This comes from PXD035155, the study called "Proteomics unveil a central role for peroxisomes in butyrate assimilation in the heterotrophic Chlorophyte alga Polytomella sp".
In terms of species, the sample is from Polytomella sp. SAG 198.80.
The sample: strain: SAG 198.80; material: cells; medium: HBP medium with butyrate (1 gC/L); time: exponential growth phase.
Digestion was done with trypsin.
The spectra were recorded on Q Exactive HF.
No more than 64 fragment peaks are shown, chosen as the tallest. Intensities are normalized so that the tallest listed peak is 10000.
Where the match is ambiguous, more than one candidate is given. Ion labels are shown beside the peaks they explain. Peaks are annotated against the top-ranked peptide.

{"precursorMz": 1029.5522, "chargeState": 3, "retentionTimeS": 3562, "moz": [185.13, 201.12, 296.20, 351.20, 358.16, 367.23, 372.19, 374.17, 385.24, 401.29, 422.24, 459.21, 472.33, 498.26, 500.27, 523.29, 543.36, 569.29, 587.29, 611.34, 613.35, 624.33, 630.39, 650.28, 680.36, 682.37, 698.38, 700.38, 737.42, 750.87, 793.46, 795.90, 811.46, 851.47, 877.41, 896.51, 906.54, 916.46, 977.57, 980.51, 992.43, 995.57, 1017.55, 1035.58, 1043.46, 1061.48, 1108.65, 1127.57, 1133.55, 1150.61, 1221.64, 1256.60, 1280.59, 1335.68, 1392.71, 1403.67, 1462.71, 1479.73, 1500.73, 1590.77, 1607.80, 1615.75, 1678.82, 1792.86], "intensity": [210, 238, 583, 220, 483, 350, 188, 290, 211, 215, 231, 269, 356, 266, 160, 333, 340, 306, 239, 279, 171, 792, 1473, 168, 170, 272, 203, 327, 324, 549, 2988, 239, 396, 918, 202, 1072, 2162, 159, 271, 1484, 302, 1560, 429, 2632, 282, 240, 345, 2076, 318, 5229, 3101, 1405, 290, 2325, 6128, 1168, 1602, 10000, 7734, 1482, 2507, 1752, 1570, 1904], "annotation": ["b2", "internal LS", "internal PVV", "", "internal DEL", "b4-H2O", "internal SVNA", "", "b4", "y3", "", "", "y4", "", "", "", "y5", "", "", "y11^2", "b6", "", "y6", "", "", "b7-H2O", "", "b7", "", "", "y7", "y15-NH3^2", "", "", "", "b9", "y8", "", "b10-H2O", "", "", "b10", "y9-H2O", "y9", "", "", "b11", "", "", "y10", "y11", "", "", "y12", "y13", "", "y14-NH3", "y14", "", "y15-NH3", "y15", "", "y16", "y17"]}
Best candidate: IALSLDSPVVISVNAQSGNADELYSAALLR
Posterior probability: 0.99
Modified residues: none
Formula: C135H224N36O46
Theoretical neutral mass: 3085.6295 Da
Matched intensity: 70%
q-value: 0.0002
Stretches of unproven order: I1-A2, L3-S4, L5-D6, P8-V9, S12-V13, L28-R30